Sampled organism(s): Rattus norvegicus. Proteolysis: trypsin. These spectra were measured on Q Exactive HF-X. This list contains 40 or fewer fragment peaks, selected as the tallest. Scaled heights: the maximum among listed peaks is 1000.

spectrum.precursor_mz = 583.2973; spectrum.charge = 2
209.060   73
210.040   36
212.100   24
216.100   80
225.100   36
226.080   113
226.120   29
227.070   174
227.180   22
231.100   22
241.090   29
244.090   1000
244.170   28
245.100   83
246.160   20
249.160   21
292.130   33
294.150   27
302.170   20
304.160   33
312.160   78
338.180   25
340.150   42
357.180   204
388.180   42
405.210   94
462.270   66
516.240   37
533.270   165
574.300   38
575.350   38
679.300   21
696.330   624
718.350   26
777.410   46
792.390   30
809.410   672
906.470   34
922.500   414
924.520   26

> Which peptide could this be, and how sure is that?
DQILYQTER - confident, 99%

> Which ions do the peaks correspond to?
a(2) at 216.100, b(2)-H2O at 226.080, b(2)-NH3 at 227.070, b(2) at 244.090, internal-YQ at 292.130, y(2) at 304.160, b(3)-NH3 at 340.150, b(3) at 357.180, y(3)-NH3 at 388.180, y(3) at 405.210, y(4)-NH3 at 516.240, y(4) at 533.270, parent-H2O 2+ at 574.300, y(5)-NH3 at 679.300, y(5) at 696.330, y(6)-NH3 at 792.390, y(6) at 809.410, y(7) at 922.500

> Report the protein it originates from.
Malectin (Mlec, Q5FVQ4), residues 94 to 102.

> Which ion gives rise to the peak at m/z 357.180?
m/z 357.180, ion b(3), the first 3 residues (DQI), charge 1+.